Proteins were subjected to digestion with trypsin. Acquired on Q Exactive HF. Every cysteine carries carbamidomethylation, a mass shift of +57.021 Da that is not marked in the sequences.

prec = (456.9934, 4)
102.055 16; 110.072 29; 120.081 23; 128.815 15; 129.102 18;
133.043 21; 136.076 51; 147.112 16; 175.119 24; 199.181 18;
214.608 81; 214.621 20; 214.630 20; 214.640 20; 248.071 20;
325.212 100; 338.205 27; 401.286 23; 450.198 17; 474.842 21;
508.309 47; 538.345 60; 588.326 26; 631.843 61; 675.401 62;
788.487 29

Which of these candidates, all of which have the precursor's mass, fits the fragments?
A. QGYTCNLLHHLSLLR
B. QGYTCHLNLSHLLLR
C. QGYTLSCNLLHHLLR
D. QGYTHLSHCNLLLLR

C, i.e. QGYTLSCNLLHHLLR.

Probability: 99%
What each peak is: imm H = 110.072 | imm C(cam) = 133.043 | imm Y = 136.076 | y1+ = 175.119 | int(SC) = 248.071 | y5++ = 338.205 | y3+ = 401.286 | b4+ = 450.198 | y8++ = 508.309 | y4+ = 538.345 | y9++ = 588.326 | y10++ = 631.843 | y5+ = 675.401 | y6+ = 788.487